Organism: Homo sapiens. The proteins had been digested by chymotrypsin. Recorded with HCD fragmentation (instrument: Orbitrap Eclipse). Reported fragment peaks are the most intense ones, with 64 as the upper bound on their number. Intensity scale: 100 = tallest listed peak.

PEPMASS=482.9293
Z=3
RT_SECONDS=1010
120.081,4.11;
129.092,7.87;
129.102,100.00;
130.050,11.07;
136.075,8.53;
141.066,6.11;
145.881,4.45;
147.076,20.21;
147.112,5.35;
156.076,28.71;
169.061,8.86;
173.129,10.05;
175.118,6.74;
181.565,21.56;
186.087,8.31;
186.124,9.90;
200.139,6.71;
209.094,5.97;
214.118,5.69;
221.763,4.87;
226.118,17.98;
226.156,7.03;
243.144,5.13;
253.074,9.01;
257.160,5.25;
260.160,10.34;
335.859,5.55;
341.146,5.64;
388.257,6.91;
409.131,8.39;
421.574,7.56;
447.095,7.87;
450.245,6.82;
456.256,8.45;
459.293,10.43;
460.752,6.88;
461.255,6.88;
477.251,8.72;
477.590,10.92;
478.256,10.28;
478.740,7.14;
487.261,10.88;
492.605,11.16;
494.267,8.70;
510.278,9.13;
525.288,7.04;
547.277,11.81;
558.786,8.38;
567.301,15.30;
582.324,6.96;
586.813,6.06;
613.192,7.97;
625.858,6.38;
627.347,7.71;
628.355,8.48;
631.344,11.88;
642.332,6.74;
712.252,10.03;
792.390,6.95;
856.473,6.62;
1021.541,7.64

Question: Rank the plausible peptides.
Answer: ANKNVKDAM(ox)AKIQ
Confidence in the match: 99%

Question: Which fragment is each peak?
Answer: 147.076: y1 | 260.160: y2 | 388.257: y3 | 459.293: y4 | 792.390: y7 | 460.752: y8^2 | 510.278: y9^2 | 567.301: y10^2 | 631.344: y11^2 | 186.087: b2 | 130.050: y1-NH3 | 558.786: y10-NH3^2 | 169.061: b2-NH3 | 642.332: b12-NH3^2 | 477.251: prec-NH3^3 | 456.256: internal-NKNV | 461.255: y8^2 M+1 | 477.590: prec-NH3^3 M+1

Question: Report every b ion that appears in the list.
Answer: b2.

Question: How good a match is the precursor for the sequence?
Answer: The deviation from the calculated m/z of 482.9293 is 0.0 ppm.

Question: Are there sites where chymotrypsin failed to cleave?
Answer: Count: 0.

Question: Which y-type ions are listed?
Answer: y1, y2, y3, y4, y7, y8, y9, y10 and y11.